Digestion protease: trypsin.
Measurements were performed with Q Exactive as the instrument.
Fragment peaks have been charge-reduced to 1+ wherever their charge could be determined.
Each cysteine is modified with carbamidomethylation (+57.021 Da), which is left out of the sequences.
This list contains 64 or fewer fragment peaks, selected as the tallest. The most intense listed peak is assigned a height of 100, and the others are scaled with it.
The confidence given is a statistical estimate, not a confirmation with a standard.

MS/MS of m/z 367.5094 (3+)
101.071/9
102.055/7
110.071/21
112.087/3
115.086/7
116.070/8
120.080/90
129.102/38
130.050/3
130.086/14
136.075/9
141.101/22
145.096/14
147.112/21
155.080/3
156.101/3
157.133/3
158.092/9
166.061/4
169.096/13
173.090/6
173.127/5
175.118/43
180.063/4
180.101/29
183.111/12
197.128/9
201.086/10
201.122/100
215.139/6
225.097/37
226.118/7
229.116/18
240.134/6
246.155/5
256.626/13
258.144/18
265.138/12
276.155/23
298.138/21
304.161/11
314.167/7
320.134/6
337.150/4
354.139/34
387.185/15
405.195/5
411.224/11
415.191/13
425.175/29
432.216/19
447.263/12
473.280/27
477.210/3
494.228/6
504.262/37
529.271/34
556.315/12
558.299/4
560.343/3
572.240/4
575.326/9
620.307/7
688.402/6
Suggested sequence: SHEAFPQER (prob. 0.99)
Formula: C47H69N15O16
Precursor error: +1.5 ppm
Matched intensity: 39%
Precursor neutral mass: 1099.506 Da
Residues the ladder does not order: S1-H2
Assigned peaks: 120.080 -> imm(F), 175.118 -> y1, 225.097 -> b2, 529.271 -> y4, 354.139 -> b3, 425.175 -> b4, 110.071 -> imm(H), 432.216 -> y3, 256.626 -> y4-NH3++, 415.191 -> y3-NH3, 265.138 -> y4++, 304.161 -> y2, 158.092 -> y1-NH3, 101.071 -> imm(Q), 102.055 -> imm(E), 572.240 -> b5, 112.087 -> imm(R-NH3)